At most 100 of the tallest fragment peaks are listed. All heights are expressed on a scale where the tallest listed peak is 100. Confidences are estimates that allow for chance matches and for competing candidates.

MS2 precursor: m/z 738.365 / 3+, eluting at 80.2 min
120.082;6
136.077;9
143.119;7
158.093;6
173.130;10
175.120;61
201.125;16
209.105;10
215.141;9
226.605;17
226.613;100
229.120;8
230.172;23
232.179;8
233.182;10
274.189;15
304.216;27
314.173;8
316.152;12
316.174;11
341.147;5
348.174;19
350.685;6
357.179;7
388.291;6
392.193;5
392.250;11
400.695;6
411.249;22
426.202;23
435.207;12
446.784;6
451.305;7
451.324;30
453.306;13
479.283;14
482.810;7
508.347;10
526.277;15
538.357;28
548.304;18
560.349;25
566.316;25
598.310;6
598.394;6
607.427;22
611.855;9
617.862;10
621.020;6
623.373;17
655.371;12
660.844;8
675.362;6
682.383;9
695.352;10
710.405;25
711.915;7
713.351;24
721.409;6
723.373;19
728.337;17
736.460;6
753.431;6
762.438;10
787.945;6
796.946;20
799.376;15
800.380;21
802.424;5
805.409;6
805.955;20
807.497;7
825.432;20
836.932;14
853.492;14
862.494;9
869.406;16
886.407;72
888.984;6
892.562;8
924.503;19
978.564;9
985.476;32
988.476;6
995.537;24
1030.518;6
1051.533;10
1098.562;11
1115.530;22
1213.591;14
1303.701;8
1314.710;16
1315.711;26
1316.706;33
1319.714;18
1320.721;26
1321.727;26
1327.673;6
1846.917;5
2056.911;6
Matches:
1. [+304.2071]-SSSM[+15.9949]SSIDLVSASDDVHR	98%
Elemental formula: C83[13C]7H150N24[15N]2O36S
Intensity explained: 29%
Bonds covered: 14 of 17
Protein: Ceramide transfer protein (Cert1, Q9EQG9)
Measured neutral mass: 2212.073 Da
Order not fixed by the main ion series: S6-I7, S13-D14, V16-H17
Labelled peaks:
886.407	y(8)
175.120	y(1)
985.476	y(9)
566.316	b(3)
713.351	b(4)
411.249	y(3)
1115.530	b(8)
800.380	b(5)
548.304	b(3)-H2O
728.337	y(6)
869.406	b(6)-H2O
799.376	y(7)
526.277	y(4)
479.283	b(2)
1213.591	y(11)
316.152	int(SID)
1098.562	y(10)
392.250	b(1)
1051.533	b(8)-CH4SO
1327.673	b(10)
158.093	y(1)-NH3

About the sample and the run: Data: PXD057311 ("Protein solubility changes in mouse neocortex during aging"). The sample was sourced from Mus musculus. Conditions of this sample: run type: fraction series; material: neocortex; fraction: basic pH fraction 54. The enzyme used for digestion was trypsin. MS instrument: Orbitrap Exploris 480 | fragmentation: HCD.